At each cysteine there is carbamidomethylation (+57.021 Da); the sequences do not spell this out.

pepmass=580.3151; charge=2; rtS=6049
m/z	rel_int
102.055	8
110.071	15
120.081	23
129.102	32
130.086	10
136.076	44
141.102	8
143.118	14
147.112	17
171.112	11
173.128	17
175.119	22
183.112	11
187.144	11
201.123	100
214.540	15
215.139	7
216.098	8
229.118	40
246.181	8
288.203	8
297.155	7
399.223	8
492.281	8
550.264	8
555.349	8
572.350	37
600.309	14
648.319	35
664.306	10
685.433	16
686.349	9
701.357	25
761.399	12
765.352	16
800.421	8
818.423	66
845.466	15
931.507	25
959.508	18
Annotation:
* 147.112 = y1
* 246.181 = y2
* 648.319 = y6
* 761.399 = y7
* 818.423 = y8
* 931.507 = y9
* 229.118 = b2
* 399.223 = b4
* 129.102 = y1-18
* 130.086 = y1-17
* 800.421 = y8-18
* 201.123 = a2
* 143.118 = int(IG-28)
* 171.112 = int(IG)
* 102.055 = immonium E
Possible peptides:
1. DIIGLGSEEVK, probability 0.99
Molecular formula: C50H86N12O19
Calculated mass: 1158.6132 Da
Precursor mass error: +2.1 ppm
Explained intensity: 51%
Cleavages seen: 6 of 10
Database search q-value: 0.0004
Neutral mass: 1158.616 Da

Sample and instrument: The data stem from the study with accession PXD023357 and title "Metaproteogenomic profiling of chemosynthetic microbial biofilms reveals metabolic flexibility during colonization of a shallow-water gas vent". Recorded for this sample: organism: microbial mat metagenome (Epsilon- and Gammaproteobacteria); material: filamentous microbial biofilm; setting: shallow-water marine gas vent, about 3 m depth; extract: total protein, Laemmli buffer and urea, in-gel trypsin digest; method: label-free nanoLC-MS/MS, C18, Q Exactive HF, data-dependent acquisition. For digestion, trypsin was used.